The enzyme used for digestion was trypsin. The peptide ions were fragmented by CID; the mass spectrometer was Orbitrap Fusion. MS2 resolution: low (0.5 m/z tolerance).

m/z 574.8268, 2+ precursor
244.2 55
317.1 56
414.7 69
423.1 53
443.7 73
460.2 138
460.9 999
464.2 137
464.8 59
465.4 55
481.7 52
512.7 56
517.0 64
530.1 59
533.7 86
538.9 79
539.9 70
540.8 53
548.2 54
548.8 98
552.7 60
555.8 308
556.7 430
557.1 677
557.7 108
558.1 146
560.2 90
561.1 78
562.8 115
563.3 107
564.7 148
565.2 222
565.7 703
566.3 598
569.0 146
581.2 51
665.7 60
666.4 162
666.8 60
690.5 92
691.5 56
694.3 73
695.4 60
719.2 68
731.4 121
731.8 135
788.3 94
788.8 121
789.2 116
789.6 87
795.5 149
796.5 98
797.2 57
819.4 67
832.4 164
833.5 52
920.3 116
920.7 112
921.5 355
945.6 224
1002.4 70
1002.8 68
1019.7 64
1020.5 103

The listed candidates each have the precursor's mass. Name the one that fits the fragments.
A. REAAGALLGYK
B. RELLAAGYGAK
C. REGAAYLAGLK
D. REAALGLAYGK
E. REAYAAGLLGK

Answer E: REAYAAGLLGK. Totals of matched b and y ions: 2 for A, 3 for B, 4 for C, 3 for D and 7 for E.

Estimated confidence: 0.95
Matched peaks:
244.2: y5++
317.1: y3
563.3: a5
565.7: parent-H2O++
719.2: b7
832.4: b8
833.5: b8 isotope
945.6: b9
1002.4: b10